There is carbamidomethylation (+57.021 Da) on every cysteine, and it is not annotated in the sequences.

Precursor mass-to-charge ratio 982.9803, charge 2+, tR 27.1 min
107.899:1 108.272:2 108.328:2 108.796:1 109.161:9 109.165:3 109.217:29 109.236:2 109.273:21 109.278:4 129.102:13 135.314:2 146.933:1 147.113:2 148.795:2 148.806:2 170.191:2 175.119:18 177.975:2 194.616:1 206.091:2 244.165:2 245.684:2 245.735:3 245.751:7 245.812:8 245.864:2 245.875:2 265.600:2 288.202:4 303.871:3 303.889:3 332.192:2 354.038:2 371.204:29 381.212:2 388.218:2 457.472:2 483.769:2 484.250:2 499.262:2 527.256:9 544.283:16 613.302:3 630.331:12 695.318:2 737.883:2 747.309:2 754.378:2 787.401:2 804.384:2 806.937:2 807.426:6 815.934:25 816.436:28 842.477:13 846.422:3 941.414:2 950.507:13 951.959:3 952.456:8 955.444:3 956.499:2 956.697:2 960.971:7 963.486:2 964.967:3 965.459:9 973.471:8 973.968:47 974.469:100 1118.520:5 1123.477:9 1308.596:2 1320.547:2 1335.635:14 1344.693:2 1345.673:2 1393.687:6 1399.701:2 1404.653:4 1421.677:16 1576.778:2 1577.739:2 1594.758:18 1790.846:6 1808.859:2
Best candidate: RVDQNW(diox)YEGKIPGTNR - 85%
Modifications: dioxidation on W6
Formula: C84H129N27O28
Calculated mass: 1963.9500 Da
Mass error: -2.0 ppm
Share of listed intensity explained: 50%
Cleavages seen: 8 of 15
Protein: Sorbin and SH3 domain-containing protein 2 (SORBS2, O94875)
Protein positions: 970-985
Fragment ions:
ion	m/z
prec-NH3^2+	974.469
prec-H2O^2+	973.968
b(3)	371.204
y(1)	175.119
y(13)	1594.758
b(11)	1421.677
y(5)	544.283
y(11)-NH3	1335.635
y(8)	842.477
y(5)-NH3	527.256
b(8)	1123.477
b(15)	1790.846
a(11)	1393.687
b(11)-NH3	1404.653
b(5)	613.302
y(13)-NH3	1577.739
y(15)	1808.859
b(10)	1308.596
b(4)	499.262

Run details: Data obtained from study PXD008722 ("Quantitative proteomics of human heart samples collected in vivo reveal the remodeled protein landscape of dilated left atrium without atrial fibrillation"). Organism: Homo sapiens. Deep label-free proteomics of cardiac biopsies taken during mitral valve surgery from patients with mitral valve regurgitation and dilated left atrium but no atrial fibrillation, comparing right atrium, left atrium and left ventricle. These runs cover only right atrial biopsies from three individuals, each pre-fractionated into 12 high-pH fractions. Recorded for this sample: material: right atrium biopsy; clinical group: mitral valve regurgitation; fraction: 9. Protease for the digest: trypsin. Measured on Q Exactive (HCD).